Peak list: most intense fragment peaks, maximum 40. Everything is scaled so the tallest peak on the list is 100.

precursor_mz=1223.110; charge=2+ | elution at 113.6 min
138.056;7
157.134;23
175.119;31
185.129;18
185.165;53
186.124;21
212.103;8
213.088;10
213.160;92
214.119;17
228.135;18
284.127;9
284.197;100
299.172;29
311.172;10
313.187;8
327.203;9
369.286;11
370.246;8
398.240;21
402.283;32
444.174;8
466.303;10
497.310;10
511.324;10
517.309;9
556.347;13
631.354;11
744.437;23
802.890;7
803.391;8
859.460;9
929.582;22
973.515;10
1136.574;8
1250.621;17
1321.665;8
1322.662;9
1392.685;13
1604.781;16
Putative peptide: VIAINVDDPDAANYNDINDVKR at M+1
Confidence in the match: 90%
Backbone bonds with an ion: 15 of 21
Organism: Homo sapiens
Neutral mass: 2444.205 Da (M+1 peak)
Assigned peaks: {"internal IA-28": 157.13, "y(1)": 175.12, "internal IA": 185.13, "a(2)": 185.17, "internal NV-28": 186.12, "internal DP": 213.09, "b(2)": 213.16, "internal NV": 214.12, "internal IN": 228.14, "b(3)": 284.20, "internal AIN": 299.17, "internal INV": 327.20, "internal AINV": 398.24, "y(3)": 402.28, "internal NVDD": 444.17, "b(5)": 511.32, "y(4)": 517.31, "y(5)": 631.35, "y(6)": 744.44, "y(14)(2+)": 802.89, "y(14)(2+) 13C": 803.39, "y(7)": 859.46, "y(8)": 973.52, "y(9)": 1136.57, "y(10)": 1250.62, "y(11)": 1321.67, "y(11) 13C": 1322.66, "y(12)": 1392.69, "y(14)": 1604.78}

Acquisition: Origin (species): Homo sapiens. Proteome study of primary human endothelial cells and fibroblasts activated with interleukin 1-beta, fractionated into secreted, cytoplasmic and nuclear proteins to define cell type-specific inflammatory signatures. This dataset holds the cytoplasmic fraction of stimulated dermal fibroblasts only. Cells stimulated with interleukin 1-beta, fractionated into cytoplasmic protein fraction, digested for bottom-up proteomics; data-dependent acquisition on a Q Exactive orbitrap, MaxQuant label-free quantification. Experimental condition: material: primary fibroblasts; treatment: interleukin 1-beta; extract: cytoplasmic fraction; method: Q Exactive, data-dependent, label-free. Digestion: trypsin. Ion dissociation was performed by HCD.